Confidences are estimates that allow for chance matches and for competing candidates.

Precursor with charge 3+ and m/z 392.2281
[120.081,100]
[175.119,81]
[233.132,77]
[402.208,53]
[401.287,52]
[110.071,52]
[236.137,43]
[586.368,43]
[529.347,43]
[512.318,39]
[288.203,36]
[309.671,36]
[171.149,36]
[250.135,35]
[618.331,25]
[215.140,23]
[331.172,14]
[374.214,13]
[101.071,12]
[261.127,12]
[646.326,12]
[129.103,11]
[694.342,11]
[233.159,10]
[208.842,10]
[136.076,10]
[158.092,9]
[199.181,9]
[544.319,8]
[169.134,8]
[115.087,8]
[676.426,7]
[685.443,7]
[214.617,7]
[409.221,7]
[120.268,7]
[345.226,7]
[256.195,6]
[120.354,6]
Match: SSRAPFQIIR (99%)
Mods: none
Precursor mass error: +0.5 ppm
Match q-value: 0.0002
Fragment matches: 120.081: Imm-F, 175.119: y1, 402.208: b4, 401.287: y3, 529.347: y4, 512.318: y4-NH3, 288.203: y2, 250.135: b5^2, 331.172: b3, 374.214: a4, 101.071: Imm-Q, 646.326: b6, 158.092: y1-NH3, 544.319: y9^2

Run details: Sample species: Homo sapiens. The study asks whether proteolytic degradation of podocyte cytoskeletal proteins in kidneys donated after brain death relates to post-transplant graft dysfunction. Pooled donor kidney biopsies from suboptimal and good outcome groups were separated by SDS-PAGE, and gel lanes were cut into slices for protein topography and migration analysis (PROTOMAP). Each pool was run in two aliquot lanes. Conditions of this sample: run type: fraction series; material: kidney cortex biopsy, pooled; fraction: gel slice 16. Digest: trypsin. The experiment used Q Exactive HF as its mass spectrometer.